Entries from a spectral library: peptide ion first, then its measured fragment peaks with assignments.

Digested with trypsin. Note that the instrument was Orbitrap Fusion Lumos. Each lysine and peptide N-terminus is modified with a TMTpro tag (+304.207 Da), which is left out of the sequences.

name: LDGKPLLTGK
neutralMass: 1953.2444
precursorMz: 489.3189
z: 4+
peaks:
  183.149: 37  # internal PL-28
  194.648: 42
  211.144: 33  # internal PL
  226.825: 66
  230.170: 20
  267.167: 12
  305.216: 64  # tag ion
  324.228: 10  # internal PLL
  352.735: 14  # y4-18^2+
  376.251: 39
  388.288: 76
  409.277: 13  # y5-18^2+
  418.300: 39  # b1
  451.322: 92  # y1
  485.067: 11  # p-17^4+
  497.831: 125
  502.823: 26  # b4-18^2+
  508.342: 234  # y2
  511.327: 47
  511.829: 999  # b4^2+
  533.327: 57  # b2
  560.355: 31  # b5^2+
  590.348: 25  # b3
  602.900: 111
  607.375: 59
  609.390: 198  # y3
  616.898: 228  # b6^2+
  619.374: 28
  673.441: 32  # b7^2+
  704.464: 32  # y4-18
  722.475: 45  # y4
  861.519: 22
  863.512: 20
  867.529: 41
  1049.673: 14
  1077.668: 20
Match confidence: 0.99

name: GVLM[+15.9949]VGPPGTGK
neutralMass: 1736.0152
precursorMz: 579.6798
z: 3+
peaks:
  226.812: 141
  226.828: 294
  230.170: 107
  287.699: 60
  305.214: 130  # tag ion
  323.225: 136
  361.215: 510
  362.237: 127  # b1
  364.753: 85
  373.229: 187  # y5-18^2+
  382.236: 300  # y5^2+
  388.288: 86
  398.500: 85
  418.797: 77
  419.521: 107
  419.774: 78
  421.757: 140  # y6-18^2+
  426.770: 67
  430.762: 994  # y6^2+
  433.309: 126  # a2
  451.319: 352  # y1
  461.305: 553  # b2
  508.342: 289  # y2
  562.351: 87
  564.403: 90
  574.389: 999  # b3
  609.391: 156  # y3
  657.427: 176  # b4-64
  666.411: 287  # y4
  721.423: 602  # b4
  745.453: 87  # y5-18
  756.495: 122  # b5-64
  763.464: 854  # y5
  771.969: 70
  813.515: 220  # b6-64
  820.491: 154  # b5
  860.514: 261  # y6
  877.513: 420  # b6
  917.539: 60  # y7
  1418.845: 63
Match confidence: 0.99

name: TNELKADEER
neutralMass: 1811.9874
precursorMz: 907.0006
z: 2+
peaks:
  175.119: 81  # y1
  226.814: 110
  226.830: 101
  230.169: 70
  304.161: 109  # y2
  305.214: 23  # tag ion
  406.265: 29  # b1
  433.203: 264  # y3
  548.228: 23  # y4
  619.265: 30  # y5
  649.343: 42  # b3
  762.431: 33  # b4
  820.446: 27
  829.451: 28
  877.485: 69
  885.483: 66
  890.477: 32
  898.491: 141  # p-17^2+
  898.988: 269  # p-17^2+ 13C
  1051.570: 25  # y6
  1164.655: 31  # y7
  1165.661: 33  # y7 13C
  1195.737: 31
  1225.679: 38
  1354.700: 25
  1380.795: 50  # b7
  1381.796: 87
  1408.741: 41
  1484.768: 22
  1509.798: 28
  1510.843: 45
  1584.832: 66
  1640.859: 84
  1641.852: 158
  1651.863: 104
  1652.863: 264
  1654.858: 332
  1657.876: 386
  1658.879: 999
  1686.864: 67
Match confidence: 0.99

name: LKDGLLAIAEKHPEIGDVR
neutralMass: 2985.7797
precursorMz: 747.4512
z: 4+
peaks:
  175.118: 80  # y1
  226.812: 55
  226.828: 108
  230.169: 50
  274.186: 999  # y2
  305.213: 54  # tag ion
  388.286: 38
  418.297: 63  # b1
  483.316: 164  # b3^2+
  511.828: 54  # b4^2+
  512.231: 44  # internal PEIGD
  554.371: 43
  559.317: 71  # y5
  568.368: 115  # b5^2+
  624.910: 174  # b6^2+
  660.430: 185  # b7^2+
  677.889: 54  # y9^2+
  689.109: 91  # b11^3+
  716.971: 69  # b8^2+
  725.798: 76
  734.798: 86  # b12^3+
  785.412: 332  # y7
  810.502: 85
  817.006: 39  # b10^2+
  869.990: 50  # y13^2+
  870.493: 58  # y13^2+ 13C
  905.204: 268  # b17^3+
  942.892: 208
  943.553: 212
  1011.587: 53  # y16^2+
  1024.131: 64
  1033.660: 38
  1277.243: 45
  1279.745: 114
  1330.268: 44
  1332.755: 39
  1333.261: 73
  1335.264: 76
  1337.273: 68
  1338.775: 116
Match confidence: 0.99